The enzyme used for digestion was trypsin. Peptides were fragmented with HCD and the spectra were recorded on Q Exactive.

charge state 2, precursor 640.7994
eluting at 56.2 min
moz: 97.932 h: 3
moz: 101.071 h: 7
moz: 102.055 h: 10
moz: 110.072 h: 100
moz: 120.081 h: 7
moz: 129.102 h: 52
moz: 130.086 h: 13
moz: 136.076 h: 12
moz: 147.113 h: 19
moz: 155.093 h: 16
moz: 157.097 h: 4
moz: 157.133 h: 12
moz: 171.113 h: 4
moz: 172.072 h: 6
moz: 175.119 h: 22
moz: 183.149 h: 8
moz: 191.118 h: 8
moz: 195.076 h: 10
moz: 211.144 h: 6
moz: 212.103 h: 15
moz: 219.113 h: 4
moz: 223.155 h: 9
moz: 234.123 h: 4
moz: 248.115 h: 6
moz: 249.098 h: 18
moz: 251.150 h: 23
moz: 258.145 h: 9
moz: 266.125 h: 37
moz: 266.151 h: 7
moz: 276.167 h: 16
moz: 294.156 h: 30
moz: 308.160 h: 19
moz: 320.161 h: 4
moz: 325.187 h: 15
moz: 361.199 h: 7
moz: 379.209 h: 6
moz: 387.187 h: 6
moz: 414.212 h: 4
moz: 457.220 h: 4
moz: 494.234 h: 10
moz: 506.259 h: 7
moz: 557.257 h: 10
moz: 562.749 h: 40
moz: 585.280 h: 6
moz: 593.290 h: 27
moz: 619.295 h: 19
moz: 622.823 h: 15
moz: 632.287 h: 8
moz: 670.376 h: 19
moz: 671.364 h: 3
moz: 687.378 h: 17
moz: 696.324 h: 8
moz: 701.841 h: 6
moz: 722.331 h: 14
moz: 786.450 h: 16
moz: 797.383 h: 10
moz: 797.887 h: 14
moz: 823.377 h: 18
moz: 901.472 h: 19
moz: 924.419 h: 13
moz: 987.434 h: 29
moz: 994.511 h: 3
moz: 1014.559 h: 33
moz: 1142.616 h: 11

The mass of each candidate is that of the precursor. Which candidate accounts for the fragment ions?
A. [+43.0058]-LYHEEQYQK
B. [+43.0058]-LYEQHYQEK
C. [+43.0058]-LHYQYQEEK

Choose C, [+43.0058]-LHYQYQEEK. b and y ions that find a matching peak: 5 for A, 4 for B and 9 for C.

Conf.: 90%
Labelled peaks: 147.113 is y(1) | 696.324 is y(5) | 987.434 is y(7) | 494.234 is y(7)++ | 562.749 is y(8)++ | 157.097 is b(1) | 294.156 is b(2) | 457.220 is b(3) | 585.280 is b(4) | 130.086 is y(1)-NH3 | 258.145 is y(2)-H2O | 387.187 is y(3)-H2O | 129.102 is a(1) | 632.287 is parent-NH3++ | 101.071 is imm. Q | 102.055 is imm. E | 110.072 is imm. H | 136.076 is imm. Y